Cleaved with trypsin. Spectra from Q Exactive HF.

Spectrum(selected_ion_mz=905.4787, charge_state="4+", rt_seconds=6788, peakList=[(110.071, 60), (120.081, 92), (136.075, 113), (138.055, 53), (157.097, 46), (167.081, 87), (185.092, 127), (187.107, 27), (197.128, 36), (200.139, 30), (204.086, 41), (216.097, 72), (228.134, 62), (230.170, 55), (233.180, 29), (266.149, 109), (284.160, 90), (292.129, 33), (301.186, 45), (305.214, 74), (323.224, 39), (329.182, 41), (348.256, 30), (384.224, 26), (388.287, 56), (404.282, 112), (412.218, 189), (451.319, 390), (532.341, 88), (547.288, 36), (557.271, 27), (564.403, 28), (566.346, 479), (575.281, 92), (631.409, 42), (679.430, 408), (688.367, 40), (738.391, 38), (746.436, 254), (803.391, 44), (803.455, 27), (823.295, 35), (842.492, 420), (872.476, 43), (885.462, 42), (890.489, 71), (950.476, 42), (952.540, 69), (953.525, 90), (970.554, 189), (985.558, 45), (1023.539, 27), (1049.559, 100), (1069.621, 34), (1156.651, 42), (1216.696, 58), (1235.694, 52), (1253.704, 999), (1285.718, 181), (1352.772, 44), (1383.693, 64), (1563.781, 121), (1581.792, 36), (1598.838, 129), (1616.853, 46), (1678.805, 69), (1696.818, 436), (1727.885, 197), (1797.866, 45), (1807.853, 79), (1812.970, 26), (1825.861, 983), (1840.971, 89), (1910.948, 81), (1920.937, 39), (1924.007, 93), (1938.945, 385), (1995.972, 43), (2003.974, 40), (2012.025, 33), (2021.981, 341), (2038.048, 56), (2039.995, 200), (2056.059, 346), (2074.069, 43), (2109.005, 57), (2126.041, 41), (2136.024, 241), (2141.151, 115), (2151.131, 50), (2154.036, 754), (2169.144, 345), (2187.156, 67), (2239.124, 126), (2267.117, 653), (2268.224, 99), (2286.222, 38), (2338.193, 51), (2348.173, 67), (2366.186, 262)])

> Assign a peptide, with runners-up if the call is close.
* [TMTpro]-VQVDGSIGRS[Phospho]PTDEITNLVPSVQYLDK[TMTpro]	98%

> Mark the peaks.
136.08 is Y immonium, 157.10 is internal-PS-CO, 167.08 is internal-PS-H2O, 185.09 is internal-PS, 187.11 is internal-SV, 197.13 is internal-VP, 200.14 is internal-QV-CO, 216.10 is internal-TN, 228.13 is internal-QV, 266.15 is internal-VPS-H2O, 284.16 is internal-VPS, 292.13 is internal-QY, 305.21 is whole tag, 329.18 is internal-ITN, 404.28 is b1, 412.22 is internal-PSVQ, 451.32 is y1, 532.34 is b2, 566.35 is y2, 575.28 is internal-PSVQY, 631.41 is b3, 679.43 is y3, 688.37 is internal-PSVQYL, 746.44 is b4, 803.46 is b5, 842.49 is y4, 872.48 is b6-H2O, 890.49 is b6, 952.54 is y5-H2O, 953.53 is y5-NH3, 970.55 is y5, 985.56 is b7-H2O, 1069.62 is y6, 1156.65 is y7, 1216.70 is b9, 1235.69 is y8-H2O, 1253.70 is y8, 1285.72 is b10-H3PO4, 1352.77 is y9, 1383.69 is b10, 1563.78 is b12-H2O, 1581.79 is b12, 1598.84 is b13-H3PO4, 1678.81 is b13-H2O, 1696.82 is b13, 1727.89 is b14-H3PO4, 1797.87 is a14, 1807.85 is b14-H2O, 1825.86 is b14, 1840.97 is b15-H3PO4, 1910.95 is a15, 1920.94 is b15-H2O, 1938.95 is b15, 2021.98 is b16-H2O, 2040.00 is b16, 2056.06 is b17-H3PO4, 2126.04 is a17, 2136.02 is b17-H2O, 2154.04 is b17, 2169.14 is b18-H3PO4, 2239.12 is a18, 2267.12 is b18, 2268.22 is b19-H3PO4, 2338.19 is a19, 2348.17 is b19-H2O, 2366.19 is b19

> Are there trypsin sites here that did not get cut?
The number of missed sites is 1: after R9.